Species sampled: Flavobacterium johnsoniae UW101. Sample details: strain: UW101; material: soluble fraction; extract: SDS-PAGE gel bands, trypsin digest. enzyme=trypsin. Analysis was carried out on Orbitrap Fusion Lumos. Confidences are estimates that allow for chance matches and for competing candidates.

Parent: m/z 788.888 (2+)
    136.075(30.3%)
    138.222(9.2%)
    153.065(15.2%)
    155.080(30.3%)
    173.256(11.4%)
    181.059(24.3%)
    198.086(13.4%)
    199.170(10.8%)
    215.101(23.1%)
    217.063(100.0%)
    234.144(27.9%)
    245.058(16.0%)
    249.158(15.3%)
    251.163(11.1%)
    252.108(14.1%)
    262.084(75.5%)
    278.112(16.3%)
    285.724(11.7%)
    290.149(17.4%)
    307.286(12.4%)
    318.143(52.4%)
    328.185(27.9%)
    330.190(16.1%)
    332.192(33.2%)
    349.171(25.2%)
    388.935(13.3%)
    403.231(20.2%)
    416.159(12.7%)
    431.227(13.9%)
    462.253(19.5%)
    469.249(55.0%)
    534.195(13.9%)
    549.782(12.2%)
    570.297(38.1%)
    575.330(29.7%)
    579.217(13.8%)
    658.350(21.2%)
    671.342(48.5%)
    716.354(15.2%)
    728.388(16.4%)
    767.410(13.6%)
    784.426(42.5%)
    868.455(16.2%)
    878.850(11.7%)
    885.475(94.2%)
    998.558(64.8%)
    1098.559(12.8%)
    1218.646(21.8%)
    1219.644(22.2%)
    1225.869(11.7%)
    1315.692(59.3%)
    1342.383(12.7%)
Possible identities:
1. M(+15.99)NPGYITLTTHNAK 0.99
Formula: C68H109N19O22S | Matched intensity: 58% | Backbone bonds with an ion: 10 of 13 | From protein: AAA ATPase (Fjoh_0999, A5FL82) | Species: Flavobacterium johnsoniae | Residues the ladder does not order: M1-N2, N12-K14
Ion assignments:
immonium Y	136.075
internal PG	155.080
b2-CH4SO	198.086
b2-NH3	245.058
internal HN	252.108
b2	262.084
internal PGY	318.143
y3	332.192
b4	416.159
internal PGYI	431.227
y4	469.249
y5	570.297
b5	579.217
y12(2+)	658.350
y6	671.342
y7	784.426
y8-NH3	868.455
y8	885.475
y9	998.558
y11	1218.646
y11 iso1	1219.644
y12	1315.692